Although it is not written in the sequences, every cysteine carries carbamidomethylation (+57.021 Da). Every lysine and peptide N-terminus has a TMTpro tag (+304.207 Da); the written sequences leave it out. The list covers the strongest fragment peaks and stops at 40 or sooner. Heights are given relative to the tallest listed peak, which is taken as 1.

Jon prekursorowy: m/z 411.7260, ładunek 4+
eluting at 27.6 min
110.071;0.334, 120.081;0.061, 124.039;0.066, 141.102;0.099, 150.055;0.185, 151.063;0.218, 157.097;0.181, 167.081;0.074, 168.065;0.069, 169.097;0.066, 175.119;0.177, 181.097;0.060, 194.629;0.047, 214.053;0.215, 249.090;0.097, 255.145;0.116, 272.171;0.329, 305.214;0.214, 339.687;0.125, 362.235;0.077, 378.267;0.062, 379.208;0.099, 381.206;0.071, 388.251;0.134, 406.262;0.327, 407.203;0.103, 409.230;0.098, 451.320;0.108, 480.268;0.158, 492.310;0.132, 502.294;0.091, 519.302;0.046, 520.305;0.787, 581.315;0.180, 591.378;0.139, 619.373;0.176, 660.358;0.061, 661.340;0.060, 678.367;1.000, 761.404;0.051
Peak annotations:
* 175.119 = y1 +R
* 272.171 = y2 +P
* 409.230 = y3 +H
* 480.268 = y4 +A
* 581.315 = y5 +T
* 678.367 = y6 +P
* 339.687 = y6^2
* 406.262 = b1 +T
* 520.305 = b2 +N
* 619.373 = b3 +V
* 255.145 = y2-NH3
* 660.358 = y6-H2O
* 661.340 = y6-NH3
* 761.404 = y7-CH4SO
* 502.294 = b2-H2O
* 378.267 = a1
* 492.310 = a2
* 591.378 = a3
* 249.090 = internal TM[+15.9949]
* 407.203 = internal PTAH
* 110.071 = immonium H
* 305.214 = intact tag
Proposed sequence: TNVVTM[+15.9949]PTAHPR (0.99)
Modified residues: oxidation on M6 | Monoisotopic mass: 1642.8786 Da | Precursor mass error: -2.2 ppm | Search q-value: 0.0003 | Residues whose order the peaks leave open: V4-M6

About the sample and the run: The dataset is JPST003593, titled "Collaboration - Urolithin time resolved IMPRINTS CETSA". The sample comes from Homo sapiens. The sample: strain: HEK293; material: cells; fraction: 8. Peptides were generated by digestion with trypsin. Mass spectrometer Q Exactive, fragmentation HCD.